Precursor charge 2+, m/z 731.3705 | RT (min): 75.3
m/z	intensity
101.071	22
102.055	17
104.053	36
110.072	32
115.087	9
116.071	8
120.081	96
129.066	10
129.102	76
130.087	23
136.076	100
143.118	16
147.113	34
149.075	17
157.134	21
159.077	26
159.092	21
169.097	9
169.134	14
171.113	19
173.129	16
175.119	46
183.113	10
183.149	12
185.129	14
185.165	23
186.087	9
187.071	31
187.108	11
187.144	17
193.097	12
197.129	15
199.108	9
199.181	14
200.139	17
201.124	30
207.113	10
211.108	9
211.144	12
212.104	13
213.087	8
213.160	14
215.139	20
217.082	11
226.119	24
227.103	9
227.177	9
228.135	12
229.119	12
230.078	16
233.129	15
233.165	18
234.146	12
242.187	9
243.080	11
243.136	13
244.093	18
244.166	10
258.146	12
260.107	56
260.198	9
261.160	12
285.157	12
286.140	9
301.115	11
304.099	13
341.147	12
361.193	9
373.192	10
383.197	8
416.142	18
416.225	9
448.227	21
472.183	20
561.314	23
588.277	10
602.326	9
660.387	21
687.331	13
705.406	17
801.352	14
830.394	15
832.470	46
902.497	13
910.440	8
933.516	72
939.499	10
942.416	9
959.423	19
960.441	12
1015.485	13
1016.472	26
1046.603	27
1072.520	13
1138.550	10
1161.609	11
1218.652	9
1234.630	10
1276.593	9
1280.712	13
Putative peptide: DAGGDLTTAVLSWR (prob. 0.99)
Modified residues: none
Molecular formula: C63H100N18O22
Monoisotopic mass: 1460.7260 Da
Backbone bonds with an ion: 10 of 13
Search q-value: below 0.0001
Precursor neutral mass: 1460.726 Da
Order not fixed by the main ion series: D1-A2, T8-A9, S12-W13
Peak identities: 175.119 = y1; 448.227 = y3; 561.314 = y4; 660.387 = y5; 832.470 = y7; 933.516 = y8; 1046.603 = y9; 1218.652 = y11; 187.071 = b2; 244.093 = b3; 301.115 = b4; 416.142 = b5; 159.077 = a2; 186.087 = internal-AGG; 230.078 = internal-GGD; 286.140 = internal-GDL; 159.092 = imm W

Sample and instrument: organism=Maribacter sp. MAR_2009_72. The digesting enzyme was trypsin. The mass spectrometer used was Q Exactive HF, with HCD as the fragmentation method.